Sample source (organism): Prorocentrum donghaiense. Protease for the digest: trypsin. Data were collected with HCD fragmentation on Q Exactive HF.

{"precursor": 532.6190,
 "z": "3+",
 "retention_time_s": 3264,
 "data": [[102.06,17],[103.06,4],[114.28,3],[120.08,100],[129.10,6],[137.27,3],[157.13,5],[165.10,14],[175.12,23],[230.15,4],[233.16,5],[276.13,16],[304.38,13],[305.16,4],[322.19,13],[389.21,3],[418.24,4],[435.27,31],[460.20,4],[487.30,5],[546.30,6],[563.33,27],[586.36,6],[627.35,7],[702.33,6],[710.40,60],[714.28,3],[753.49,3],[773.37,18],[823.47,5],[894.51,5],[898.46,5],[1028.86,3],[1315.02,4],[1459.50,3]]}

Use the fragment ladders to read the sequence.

The 3+ precursor at m/z 532.6190 corresponds to a neutral mass of 1594.835 Da.

y ladder as read from the C-terminus, with water plus a proton (19.018) as the base:
y1 175.12: +156.10 = R
y2 322.19: +147.07 = F
y3 435.27: +113.08 = L/I
y4 563.33: +128.06 = Q
y5 710.40: +147.07 = F
y6 823.47: +113.07 = L/I
y7 894.51: +71.04 = A
Step from the last y ion to MH+: 701.33 = a gap that this step does not resolve

b ladder as read from the N-terminus, with a proton (1.007) as the base:
b2 230.15: +229.14 = a gap that could be K + T
b4 460.20: +230.05 = tentatively D + D
b6 702.33: +242.13 = a gap that could be E + L/I, or K + N
b7 773.37: +71.04 = A

So far the sequence reads [229.14][230.05][242.13]ALFQLFR, with masses in place of the unread parts. L = Leu or Ile.

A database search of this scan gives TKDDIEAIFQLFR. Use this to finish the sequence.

229.14 = TK (calculated 229.143)
230.05 = DD (calculated 230.054)
242.13 = IE (calculated 242.127)
The whole peptide comes to 1594.836 Da, against 1594.835 measured.

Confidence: very strong
Ions assigned: 175.12 [y1], 322.19 [y2], 435.27 [y3], 563.33 [y4], 710.40 [y5], 823.47 [y6], 894.51 [y7], 230.15 [b2], 460.20 [b4], 702.33 [b6], 773.37 [b7], 305.16 [y2-NH3], 418.24 [y3-NH3], 546.30 [y4-NH3], 276.13 [FQ internal], 389.21 [IFQ internal], 102.06 [immonium E], 120.08 [immonium F]